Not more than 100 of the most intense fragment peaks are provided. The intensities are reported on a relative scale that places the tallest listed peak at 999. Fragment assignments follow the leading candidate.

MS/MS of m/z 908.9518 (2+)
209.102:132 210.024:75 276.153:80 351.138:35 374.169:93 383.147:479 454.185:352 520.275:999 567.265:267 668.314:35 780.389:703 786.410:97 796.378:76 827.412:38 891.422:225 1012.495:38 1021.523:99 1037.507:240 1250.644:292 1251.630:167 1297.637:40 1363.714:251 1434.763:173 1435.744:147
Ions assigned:
y4	520.275
y6	780.389
b3	383.147
b4	454.185
y10	1250.644
b5	567.265
y11	1363.714
b9	1037.507
y7-NH3	891.422
y12	1434.763
int HA	209.102
y8	1021.523
y13 2+	786.410
int PFE	374.169
y2	276.153
b7	796.378
b11	1297.637
b6	668.314
Interpretation: MNHALTQLQPYPFEK (very high)
Modifications: none
Calculated monoisotopic mass: 1815.8978 Da
Precursor mass error: -4.8 ppm
Share of listed intensity explained: 90%
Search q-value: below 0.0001
From protein: N-succinyl-L,L-diaminopimelate aminotransferase alternative (dapC, Q88MI3)
Position in protein: 1-15
Protein's organism: Pseudomonas putida
Order not shown by the fragments: M1-N2, L8-Q9, P10-Y11, P12-F13, E14-K15

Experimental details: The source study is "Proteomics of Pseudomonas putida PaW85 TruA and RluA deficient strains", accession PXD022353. Biological source: Pseudomonas putida KT2440. The sample: strain: PaW85 (KT2440 isogenic); material: whole cells; genotype: rluA deletion; medium: M9 glucose + casamino acids; time: mid-log phase. Digest: trypsin. The mass spectrometer used for acquisition was LTQ Orbitrap XL.